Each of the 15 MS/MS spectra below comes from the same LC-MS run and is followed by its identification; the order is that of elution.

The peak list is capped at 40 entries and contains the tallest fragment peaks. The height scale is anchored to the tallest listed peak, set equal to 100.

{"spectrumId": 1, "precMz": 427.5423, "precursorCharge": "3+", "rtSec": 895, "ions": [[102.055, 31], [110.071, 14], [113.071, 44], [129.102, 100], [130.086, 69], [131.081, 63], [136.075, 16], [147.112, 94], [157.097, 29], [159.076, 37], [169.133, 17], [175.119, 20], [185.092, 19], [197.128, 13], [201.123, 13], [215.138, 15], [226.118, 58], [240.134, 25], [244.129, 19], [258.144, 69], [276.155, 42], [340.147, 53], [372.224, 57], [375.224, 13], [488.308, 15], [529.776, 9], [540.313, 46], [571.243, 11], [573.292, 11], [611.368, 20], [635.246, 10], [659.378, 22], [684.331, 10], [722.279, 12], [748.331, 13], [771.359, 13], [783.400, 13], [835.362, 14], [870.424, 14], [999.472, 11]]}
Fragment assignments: y1-H2O = 129.10 | y1 = 147.11 | y2-H2O = 258.14 | y1-NH3 = 130.09 | a2 = 131.08 | y2 = 276.16 | b2 = 159.08 | imm(E) = 102.06 | y4 = 488.31 | y3 = 375.22
Candidate peptides:
1) ASSM[Oxidation]REDLVEK (0.99)
Formula: C51H89N15O21S; Explained intensity: 45%; Protein's organism: Homo sapiens; Observed mass: 1279.605 Da

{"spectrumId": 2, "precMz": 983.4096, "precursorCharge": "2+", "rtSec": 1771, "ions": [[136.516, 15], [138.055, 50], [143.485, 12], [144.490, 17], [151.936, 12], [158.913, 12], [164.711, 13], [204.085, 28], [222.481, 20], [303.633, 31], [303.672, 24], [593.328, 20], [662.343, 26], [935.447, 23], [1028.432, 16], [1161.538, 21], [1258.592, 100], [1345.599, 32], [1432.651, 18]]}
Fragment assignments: y12 = 1258.59 | y13 = 1345.60 | y6 = 662.34 | y9 = 935.45 | y11 = 1161.54 | y14 = 1432.65
Candidate peptides:
1) M[Oxidation]PC[Carbamidomethyl]ESSPPESADTPTSTR (0.90)
Formula: C77H124N22O34S2; Explained intensity: 45%; Protein's organism: Homo sapiens; Observed mass: 1964.805 Da

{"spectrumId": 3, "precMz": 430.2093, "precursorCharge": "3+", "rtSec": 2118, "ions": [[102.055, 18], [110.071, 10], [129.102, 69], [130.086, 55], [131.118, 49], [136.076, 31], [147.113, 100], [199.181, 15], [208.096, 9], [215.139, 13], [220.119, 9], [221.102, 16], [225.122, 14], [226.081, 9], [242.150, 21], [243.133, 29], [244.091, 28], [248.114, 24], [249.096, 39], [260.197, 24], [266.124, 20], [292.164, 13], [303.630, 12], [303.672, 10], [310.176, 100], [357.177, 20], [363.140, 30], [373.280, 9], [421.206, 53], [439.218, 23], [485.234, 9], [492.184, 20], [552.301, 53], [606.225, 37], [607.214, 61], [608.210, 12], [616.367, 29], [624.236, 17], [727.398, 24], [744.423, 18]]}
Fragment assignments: y1 = 147.11 | y2 = 310.18 | y1-H2O = 129.10 | b5-NH3 = 607.21 | y1-NH3 = 130.09 | y3-H2O = 421.21 | y4 = 552.30 | b2-NH3 = 249.10 | b5-H2O = 606.23 | imm(Y) = 136.08 | b3-NH3 = 363.14 | int LE = 243.13 | int NE = 244.09 | b2-H2O = 248.11 | y3 = 439.22 | b4-NH3 = 492.18 | b2 = 266.12 | imm(E) = 102.06 | b5 = 624.24 | int LE-H2O = 225.12 | int LE-CO = 215.14 | y2-H2O = 292.16 | imm(H) = 110.07 | int NE-H2O = 226.08
Candidate peptides:
1) QHNEDILEYK (0.99)
Formula: C56H85N15O20; Explained intensity: 75%; Protein's organism: Homo sapiens; Observed mass: 1287.606 Da

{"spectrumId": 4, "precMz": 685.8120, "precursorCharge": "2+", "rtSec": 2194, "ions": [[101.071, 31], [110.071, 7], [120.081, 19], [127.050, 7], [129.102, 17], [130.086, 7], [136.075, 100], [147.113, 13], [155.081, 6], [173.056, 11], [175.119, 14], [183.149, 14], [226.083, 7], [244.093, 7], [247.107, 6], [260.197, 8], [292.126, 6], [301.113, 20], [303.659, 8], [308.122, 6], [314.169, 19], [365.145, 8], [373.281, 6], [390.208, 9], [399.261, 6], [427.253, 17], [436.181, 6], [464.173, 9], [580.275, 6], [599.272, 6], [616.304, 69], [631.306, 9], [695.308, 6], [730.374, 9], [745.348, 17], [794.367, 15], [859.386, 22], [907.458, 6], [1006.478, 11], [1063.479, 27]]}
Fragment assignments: imm(Y) = 136.08 | imm(Q) = 101.07 | b3 = 301.11 | y1-H2O = 129.10 | y7 = 794.37 | y1 = 147.11 | b2 = 173.06 | y7-CH4SO = 730.37 | b4 = 464.17 | y6-CH4SO = 631.31 | y1-NH3 = 130.09 | a4 = 436.18 | y8 = 907.46 | y6 = 695.31 | y5 = 580.28
Candidate peptides:
1) GDQYIVDM[Oxidation]ANTK (0.99)
Formula: C57H91N15O22S; Explained intensity: 44%; Protein's organism: Homo sapiens; Observed mass: 1369.609 Da

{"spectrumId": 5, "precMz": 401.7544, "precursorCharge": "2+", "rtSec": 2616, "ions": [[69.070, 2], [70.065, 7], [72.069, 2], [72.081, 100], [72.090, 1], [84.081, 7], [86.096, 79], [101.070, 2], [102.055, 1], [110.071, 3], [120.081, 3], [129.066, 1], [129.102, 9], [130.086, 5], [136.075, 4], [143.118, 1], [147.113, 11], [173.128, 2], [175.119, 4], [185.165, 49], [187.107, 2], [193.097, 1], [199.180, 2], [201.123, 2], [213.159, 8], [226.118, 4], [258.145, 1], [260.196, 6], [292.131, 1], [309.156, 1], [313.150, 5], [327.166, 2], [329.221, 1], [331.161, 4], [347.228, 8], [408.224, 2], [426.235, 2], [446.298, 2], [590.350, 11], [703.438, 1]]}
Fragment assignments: imm(V) = 72.08 | imm(L/I) = 86.10 | a2 = 185.17 | y6 = 590.35 | y1 = 147.11 | y1-H2O = 129.10 | y3 = 347.23 | b2 = 213.16 | imm(K-NH3) = 84.08 | y2 = 260.20 | y1-NH3 = 130.09 | int GSVS = 331.16 | int SL = 201.12 | int SL-CO = 173.13 | int SV = 187.11 | y4 = 446.30 | int LGS = 258.15 | y3-H2O = 329.22 | y7 = 703.44
Candidate peptides:
1) VLGSVSLK (0.99)
Formula: C36H67N9O11; Explained intensity: 86%; Protein's organism: Homo sapiens; Observed mass: 801.494 Da

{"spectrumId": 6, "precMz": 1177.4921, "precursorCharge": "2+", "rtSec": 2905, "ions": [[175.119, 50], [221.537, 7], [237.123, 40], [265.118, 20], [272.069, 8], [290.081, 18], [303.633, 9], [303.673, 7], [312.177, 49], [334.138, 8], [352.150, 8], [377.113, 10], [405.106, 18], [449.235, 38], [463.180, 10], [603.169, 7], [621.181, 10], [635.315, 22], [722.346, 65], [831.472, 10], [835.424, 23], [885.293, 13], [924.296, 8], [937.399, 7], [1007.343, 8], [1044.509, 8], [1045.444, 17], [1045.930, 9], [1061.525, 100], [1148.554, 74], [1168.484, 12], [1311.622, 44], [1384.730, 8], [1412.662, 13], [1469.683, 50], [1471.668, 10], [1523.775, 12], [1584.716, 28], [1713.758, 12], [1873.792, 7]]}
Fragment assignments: y8 = 1061.53 | y9 = 1148.55 | y5 = 722.35 | y1 = 175.12 | y12 = 1469.68 | y2 = 312.18 | y10 = 1311.62 | a2 = 237.12 | y3 = 449.24 | y13 = 1584.72 | y6 = 835.42 | y4 = 635.32 | b2 = 265.12 | int EC[Carbamidomethyl] = 290.08 | int C[Carbamidomethyl]ED = 405.11 | y17^2 = 1045.44 | y11 = 1412.66 | b7 = 885.29 | y14 = 1713.76 | prec-H2O^2 = 1168.48 | b4-H2O = 463.18 | int SEC[Carbamidomethyl] = 377.11 | int EC[Carbamidomethyl]-H2O = 272.07 | b3-H2O = 334.14 | b8-H2O = 924.30 | b3 = 352.15 | y15^2 = 937.40 | y15 = 1873.79
Candidate peptides:
1) TYSEC[Carbamidomethyl]EDGTYSPEISWHHR (0.99)
Formula: C101H140N28O36S; Explained intensity: 88%; Protein's organism: Homo sapiens; Observed mass: 2352.970 Da

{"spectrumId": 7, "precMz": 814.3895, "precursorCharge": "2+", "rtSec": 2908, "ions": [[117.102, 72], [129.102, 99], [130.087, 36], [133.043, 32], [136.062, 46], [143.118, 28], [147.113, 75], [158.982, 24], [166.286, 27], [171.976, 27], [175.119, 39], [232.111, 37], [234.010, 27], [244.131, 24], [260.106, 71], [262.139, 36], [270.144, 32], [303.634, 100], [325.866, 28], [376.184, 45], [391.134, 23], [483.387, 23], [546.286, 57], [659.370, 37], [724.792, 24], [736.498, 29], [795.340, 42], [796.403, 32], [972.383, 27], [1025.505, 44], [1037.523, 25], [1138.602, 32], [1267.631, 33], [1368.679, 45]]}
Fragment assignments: y1-H2O = 129.10 | y1 = 147.11 | b2 = 260.11 | y5 = 546.29 | y3 = 376.18 | y12 = 1368.68 | y9 = 1025.51 | a2 = 232.11 | y6 = 659.37 | y2 = 262.14 | y1-NH3 = 130.09 | y11 = 1267.63 | imm(C(cam)) = 133.04 | y10 = 1138.60 | y2-H2O = 244.13
Candidate peptides:
1) VC[Carbamidomethyl]TELDNHLGINDK (0.99)
Formula: C67H110N20O25S; Explained intensity: 51%; Protein's organism: Homo sapiens; Observed mass: 1626.764 Da

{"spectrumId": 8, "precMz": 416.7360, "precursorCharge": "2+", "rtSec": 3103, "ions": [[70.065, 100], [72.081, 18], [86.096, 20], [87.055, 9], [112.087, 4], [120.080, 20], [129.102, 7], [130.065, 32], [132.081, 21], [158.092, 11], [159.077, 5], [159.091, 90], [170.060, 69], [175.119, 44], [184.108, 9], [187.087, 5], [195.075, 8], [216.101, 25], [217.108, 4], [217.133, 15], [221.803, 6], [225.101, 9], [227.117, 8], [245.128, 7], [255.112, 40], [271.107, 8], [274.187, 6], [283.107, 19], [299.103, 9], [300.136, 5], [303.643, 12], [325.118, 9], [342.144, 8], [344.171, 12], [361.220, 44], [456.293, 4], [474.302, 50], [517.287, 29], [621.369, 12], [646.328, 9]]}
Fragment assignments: imm(P) = 70.07 | y4 = 474.30 | y3 = 361.22 | y1 = 175.12 | imm(F) = 120.08 | imm(L/I) = 86.10 | imm(V) = 72.08 | int PF-CO = 217.13 | y5 = 621.37 | y1-NH3 = 158.09 | a1 = 87.06 | a2 = 184.11 | b3-NH3 = 342.14 | b2-NH3 = 195.08 | int PF = 245.13 | y2 = 274.19 | y4-H2O = 456.29 | imm(R-NH3) = 112.09
Candidate peptides:
1) NPFLSVR (0.99)
Formula: C38H61N11O10; Explained intensity: 47%; Protein's organism: Homo sapiens; Observed mass: 831.457 Da

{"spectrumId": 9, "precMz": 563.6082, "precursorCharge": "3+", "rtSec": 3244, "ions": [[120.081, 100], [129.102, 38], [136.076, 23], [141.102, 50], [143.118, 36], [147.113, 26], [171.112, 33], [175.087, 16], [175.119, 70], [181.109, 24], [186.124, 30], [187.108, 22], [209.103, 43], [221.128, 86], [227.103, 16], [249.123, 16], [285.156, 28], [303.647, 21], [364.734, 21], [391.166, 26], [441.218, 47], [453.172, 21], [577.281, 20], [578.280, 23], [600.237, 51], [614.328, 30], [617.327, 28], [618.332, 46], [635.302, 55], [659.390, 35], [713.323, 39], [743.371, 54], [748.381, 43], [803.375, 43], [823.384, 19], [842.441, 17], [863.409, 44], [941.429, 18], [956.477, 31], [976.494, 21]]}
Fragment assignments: imm(F) = 120.08 | y1 = 175.12 | y5 = 635.30 | b5 = 600.24 | y3 = 441.22 | y7 = 863.41 | y6 = 748.38 | b2 = 209.10 | b6 = 713.32 | int LG-CO = 143.12 | int LG = 171.11 | a2 = 181.11 | y4 = 578.28 | b4 = 453.17 | y8 = 976.49 | b8 = 941.43
Candidate peptides:
1) HADEFLLDLGHHER (0.99)
Formula: C74H109N23O23; Explained intensity: 47%; Protein's organism: Homo sapiens; Observed mass: 1687.803 Da

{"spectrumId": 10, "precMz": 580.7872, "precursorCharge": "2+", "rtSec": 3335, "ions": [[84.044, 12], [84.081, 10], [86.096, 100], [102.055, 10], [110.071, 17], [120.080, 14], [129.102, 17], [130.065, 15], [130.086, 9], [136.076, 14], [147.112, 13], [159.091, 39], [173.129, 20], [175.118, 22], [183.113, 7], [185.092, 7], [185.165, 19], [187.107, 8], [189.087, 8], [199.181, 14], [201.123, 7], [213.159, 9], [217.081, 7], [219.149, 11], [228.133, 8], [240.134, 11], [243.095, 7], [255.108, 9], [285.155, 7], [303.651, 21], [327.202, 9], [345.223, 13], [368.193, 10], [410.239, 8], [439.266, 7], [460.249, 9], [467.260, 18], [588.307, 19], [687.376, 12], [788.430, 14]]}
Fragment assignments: imm(W) = 159.09 | y1 = 175.12 | y5 = 588.31 | y7 = 788.43 | y3 = 345.22 | y6 = 687.38 | imm(E-H2O) = 84.04 | a1 = 102.06 | y4 = 460.25
Candidate peptides:
1) EGWTVQDVAR (0.99)
Formula: C50H77N15O17; Explained intensity: 25%; Protein's organism: Homo sapiens; Observed mass: 1159.560 Da

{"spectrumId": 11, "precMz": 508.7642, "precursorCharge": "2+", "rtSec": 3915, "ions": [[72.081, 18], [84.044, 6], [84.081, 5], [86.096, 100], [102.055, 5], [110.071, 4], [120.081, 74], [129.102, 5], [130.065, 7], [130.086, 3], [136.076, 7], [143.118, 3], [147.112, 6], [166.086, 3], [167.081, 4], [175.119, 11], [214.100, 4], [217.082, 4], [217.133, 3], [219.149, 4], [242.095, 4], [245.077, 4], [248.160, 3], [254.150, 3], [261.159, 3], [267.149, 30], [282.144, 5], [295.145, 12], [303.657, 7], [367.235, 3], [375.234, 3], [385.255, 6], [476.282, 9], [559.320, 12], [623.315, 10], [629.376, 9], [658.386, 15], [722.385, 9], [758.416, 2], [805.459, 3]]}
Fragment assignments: imm(L/I) = 86.10 | imm(F) = 120.08 | a2 = 267.15 | imm(V) = 72.08 | y6-CH4SO = 658.39 | b2 = 295.15 | y5-CH4SO = 559.32 | y1 = 175.12 | y5 = 623.32 | y6 = 722.39 | y4 = 476.28 | y7-CH4SO = 805.46 | y3 = 375.23
Candidate peptides:
1) FFVM[Oxidation]TSLR (0.99)
Formula: C47H73N11O12S; Explained intensity: 72%; Protein's organism: Homo sapiens; Observed mass: 1015.514 Da

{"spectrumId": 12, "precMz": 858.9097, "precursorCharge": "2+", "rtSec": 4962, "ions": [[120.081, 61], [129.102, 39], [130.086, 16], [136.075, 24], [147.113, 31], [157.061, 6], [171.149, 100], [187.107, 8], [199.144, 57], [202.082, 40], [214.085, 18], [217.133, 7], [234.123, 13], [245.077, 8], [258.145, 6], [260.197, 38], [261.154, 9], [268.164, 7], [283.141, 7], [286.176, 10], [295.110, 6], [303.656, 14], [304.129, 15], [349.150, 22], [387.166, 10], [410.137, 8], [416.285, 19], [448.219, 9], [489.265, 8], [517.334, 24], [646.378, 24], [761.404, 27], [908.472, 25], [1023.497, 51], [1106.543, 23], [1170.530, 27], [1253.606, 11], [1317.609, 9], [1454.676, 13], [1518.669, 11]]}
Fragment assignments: a2 = 171.15 | imm(F) = 120.08 | b2 = 199.14 | y9 = 1023.50 | int SN = 202.08 | y1-H2O = 129.10 | y2 = 260.20 | y1 = 147.11 | y10 = 1170.53 | y7 = 761.40 | y8 = 908.47 | y6 = 646.38 | y5 = 517.33 | y10-CH4SO = 1106.54 | int SNF = 349.15 | y4 = 416.29 | y1-NH3 = 130.09 | y13-CH4SO = 1454.68 | y13 = 1518.67 | y11-CH4SO = 1253.61 | b3 = 286.18 | y11 = 1317.61 | int VSNF = 448.22 | int FM[Oxidation]D = 410.14 | int VS = 187.11 | int DE = 245.08 | b3-H2O = 268.16 | int FM[Oxidation] = 295.11 | int TGV = 258.15
Candidate peptides:
1) VVSNFM[Oxidation]DFDETGVLK (0.99)
Formula: C76H117N17O26S; Explained intensity: 85%; Protein's organism: Homo sapiens; Observed mass: 1715.805 Da

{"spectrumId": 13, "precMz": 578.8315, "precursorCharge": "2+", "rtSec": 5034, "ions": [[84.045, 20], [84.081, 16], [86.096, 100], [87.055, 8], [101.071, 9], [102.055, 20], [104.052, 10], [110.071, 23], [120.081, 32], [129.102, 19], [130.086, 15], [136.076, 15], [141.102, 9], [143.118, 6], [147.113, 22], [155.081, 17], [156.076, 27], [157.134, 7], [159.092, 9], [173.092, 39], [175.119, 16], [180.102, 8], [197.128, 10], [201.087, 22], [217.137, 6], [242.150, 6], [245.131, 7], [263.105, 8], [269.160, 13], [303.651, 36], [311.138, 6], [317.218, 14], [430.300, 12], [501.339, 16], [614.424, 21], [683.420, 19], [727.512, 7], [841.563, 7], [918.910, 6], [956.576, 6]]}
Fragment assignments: imm(L/I) = 86.10 | a2 = 173.09 | y1 = 147.11 | b2 = 201.09 | y6 = 614.42 | imm(E) = 102.06 | imm(E-H2O) = 84.05 | y1-H2O = 129.10 | y5 = 501.34 | imm(K-NH3) = 84.08 | y1-NH3 = 130.09 | y3 = 317.22 | y4 = 430.30 | imm(N) = 87.06 | y7 = 727.51 | int ALG = 242.15 | y9 = 956.58
Candidate peptides:
1) AEDNLLALGLK (0.99)
Formula: C51H89N13O17; Explained intensity: 54%; Observed mass: 1155.648 Da

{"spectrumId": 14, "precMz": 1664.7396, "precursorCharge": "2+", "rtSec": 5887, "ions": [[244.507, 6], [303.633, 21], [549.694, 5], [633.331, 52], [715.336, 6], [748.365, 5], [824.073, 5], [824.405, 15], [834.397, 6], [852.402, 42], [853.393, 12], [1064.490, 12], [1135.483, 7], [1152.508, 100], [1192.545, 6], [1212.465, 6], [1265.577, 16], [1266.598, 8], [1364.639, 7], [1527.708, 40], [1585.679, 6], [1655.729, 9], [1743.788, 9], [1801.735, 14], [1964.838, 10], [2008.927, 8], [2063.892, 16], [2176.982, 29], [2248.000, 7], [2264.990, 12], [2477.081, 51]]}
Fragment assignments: y10 = 1152.51 | y6 = 633.33 | y21 = 2477.08 | b8 = 852.40 | y13 = 1527.71 | b19 = 2176.98 | y11 = 1265.58 | b18 = 2063.89 | a8 = 824.41 | b16 = 1801.74 | b10 = 1064.49 | y19 = 2264.99 | b17 = 1964.84 | prec-H2O^2 = 1655.73 | y15 = 1743.79 | y10-NH3 = 1135.48 | y19-NH3 = 2248.00 | y12 = 1364.64 | b11 = 1192.55 | b8-H2O = 834.40 | b7 = 715.34 | b14 = 1585.68 | y7 = 748.37
Candidate peptides:
1) GMQELGVHPDQETYTDYVIPC[Carbamidomethyl]FDSVNSAR (0.90)
Formula: C143H214N38O50S2; Explained intensity: 87%; Protein's organism: Homo sapiens; Observed mass: 3327.465 Da

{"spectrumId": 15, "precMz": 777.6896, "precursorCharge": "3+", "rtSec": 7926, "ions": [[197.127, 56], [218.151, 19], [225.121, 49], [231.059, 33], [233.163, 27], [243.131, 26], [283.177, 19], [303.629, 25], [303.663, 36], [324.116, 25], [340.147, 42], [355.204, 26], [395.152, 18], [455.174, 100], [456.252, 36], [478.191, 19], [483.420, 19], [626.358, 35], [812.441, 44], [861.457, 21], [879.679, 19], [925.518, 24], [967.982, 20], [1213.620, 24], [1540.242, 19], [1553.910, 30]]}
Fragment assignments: b4 = 455.17 | a2 = 197.13 | b2 = 225.12 | y7 = 812.44 | b3 = 340.15 | y4 = 456.25 | y6 = 626.36 | int DD = 231.06 | y3 = 355.20 | int LE = 243.13 | y8 = 925.52 | y2 = 218.15
Candidate peptides:
1) [Gln->pyro-Glu]-QLDDFLEDC[Carbamidomethyl]ASELWAVTHAK (0.90)
Formula: C103H151N25O35S; Explained intensity: 60%; Protein's organism: Homo sapiens; Observed mass: 2330.047 Da

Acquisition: Species listed for the study: Caenorhabditis elegans and Homo sapiens. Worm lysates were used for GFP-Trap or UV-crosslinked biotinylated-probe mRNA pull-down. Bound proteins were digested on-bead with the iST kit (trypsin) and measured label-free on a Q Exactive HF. The proteins were cleaved with trypsin. The peptide ions were fragmented by HCD; the mass spectrometer was Q Exactive HF.